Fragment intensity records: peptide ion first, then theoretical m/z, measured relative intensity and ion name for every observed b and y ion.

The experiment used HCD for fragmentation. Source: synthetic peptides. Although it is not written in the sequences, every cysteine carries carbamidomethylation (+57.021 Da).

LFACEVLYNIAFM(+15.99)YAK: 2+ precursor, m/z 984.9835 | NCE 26
  {147.113, 153} "y1"
  {218.150, 204} "y2"
  {261.160, 704} "b2"
  {332.197, 337} "b3"
  {381.213, 275} "y3"
  {492.228, 184} "b4"
  {528.249, 337} "y4"
  {621.270, 388} "b5"
  {675.317, 643} "y5"
  {720.339, 643} "b6"
  {746.354, 796} "y6"
  {833.423, 326} "b7"
  {859.438, 286} "y7"
  {973.481, 929} "y8"
  {996.486, 133} "b8"
  {1110.529, 51} "b9"
  {1136.544, 1000} "y9"
  {1249.629, 755} "y10"
  {1348.697, 286} "y11"
  {1477.740, 112} "y12"

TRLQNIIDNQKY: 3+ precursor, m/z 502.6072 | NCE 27
  {182.081, 100} "y1"
  {250.153, 40} "b4^2"
  {258.156, 30} "b2"
  {307.174, 180} "b5^2"
  {310.176, 110} "y2"
  {363.716, 120} "b6^2"
  {371.240, 20} "b3"
  {390.698, 50} "y6^2"
  {438.235, 30} "y3"
  {499.299, 180} "b4"
  {552.278, 110} "y4"
  {613.342, 1000} "b5"
  {667.305, 600} "y5"
  {726.426, 480} "b6"
  {780.389, 580} "y6"
  {839.510, 30} "b7"
  {893.473, 30} "y7"
  {954.537, 20} "b8"

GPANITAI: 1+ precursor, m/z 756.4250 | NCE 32
  {132.102, 23} "y1"
  {155.081, 227} "b2"
  {203.139, 45} "y2"
  {226.119, 295} "b3"
  {304.187, 91} "y3"
  {340.162, 1000} "b4"
  {453.246, 841} "b5"
  {554.293, 341} "b6"
  {625.330, 295} "b7"

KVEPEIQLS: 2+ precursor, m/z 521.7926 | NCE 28
  {106.050, 110} "y1"
  {219.134, 370} "y2"
  {228.171, 20} "b2"
  {292.158, 20} "b5^2"
  {347.193, 60} "y3"
  {348.700, 160} "b6^2"
  {357.213, 370} "b3"
  {412.729, 240} "b7^2"
  {460.277, 10} "y4"
  {469.271, 90} "b8^2"
  {583.309, 370} "b5"
  {686.372, 120} "y6"
  {696.393, 450} "b6"
  {824.451, 1000} "b7"
  {937.535, 90} "b8"

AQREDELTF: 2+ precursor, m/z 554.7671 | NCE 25
  {166.086, 450} "y1"
  {200.103, 20} "b2"
  {267.134, 580} "y2"
  {356.204, 20} "b3"
  {365.162, 40} "b6^2"
  {380.218, 20} "y3"
  {421.704, 90} "b7^2"
  {472.228, 350} "b8^2"
  {485.247, 20} "b4"
  {600.274, 70} "b5"
  {729.316, 330} "b6"
  {842.400, 1000} "b7"
  {909.431, 30} "y7"
  {943.448, 540} "b8"

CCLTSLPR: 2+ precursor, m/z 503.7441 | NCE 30
  {175.119, 70} "y1"
  {272.172, 270} "y2"
  {321.069, 550} "b2"
  {385.256, 110} "y3"
  {423.729, 20} "y7^2"
  {434.153, 170} "b3"
  {472.288, 420} "y4"
  {535.200, 30} "b4"
  {573.336, 1000} "y5"
  {686.420, 1000} "y6"
  {846.450, 210} "y7"

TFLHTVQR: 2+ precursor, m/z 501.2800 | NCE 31
  {175.119, 150} "y1"
  {249.123, 640} "b2"
  {252.150, 10} "y4^2"
  {303.178, 60} "y2"
  {320.680, 650} "y5^2"
  {362.207, 30} "b3"
  {377.222, 400} "y6^2"
  {402.246, 170} "y3"
  {450.756, 170} "y7^2"
  {499.266, 70} "b4"
  {503.294, 830} "y4"
  {600.314, 30} "b5"
  {640.353, 1000} "y5"
  {753.437, 610} "y6"
  {827.441, 10} "b7"
  {900.505, 30} "y7"

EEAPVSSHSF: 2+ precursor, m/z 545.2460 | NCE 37
  {166.086, 720} "y1"
  {253.118, 490} "y2"
  {259.092, 880} "b2"
  {380.685, 640} "y7^2"
  {390.177, 820} "y3"
  {419.190, 110} "b8^2"
  {462.707, 210} "b9^2"
  {477.209, 210} "y4"
  {564.241, 1000} "y5"
  {613.283, 80} "b6"
  {663.310, 560} "y6"
  {760.362, 780} "y7"
  {831.400, 270} "y8"
  {837.374, 190} "b8"

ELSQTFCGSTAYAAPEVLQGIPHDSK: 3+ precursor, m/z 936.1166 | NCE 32
  {234.145, 60} "y2"
  {243.134, 70} "b2"
  {330.166, 10} "b3"
  {349.172, 90} "y3"
  {458.225, 20} "b4"
  {486.231, 60} "y4"
  {497.769, 10} "y9^2"
  {559.272, 30} "b5"
  {583.283, 1000} "y5"
  {660.351, 120} "y12^2"
  {695.870, 20} "y13^2"
  {696.367, 60} "y6"
  {706.341, 20} "b6"
  {753.389, 180} "y7"
  {881.448, 60} "y8"
  {923.393, 20} "b8"
  {994.532, 110} "y9"
  {1182.510, 30} "b11"
  {1222.643, 40} "y11"
  {1319.695, 340} "y12"
  {1390.733, 90} "y13"
  {1461.770, 70} "y14"
  {1624.833, 40} "y15"
  {1695.870, 10} "y16"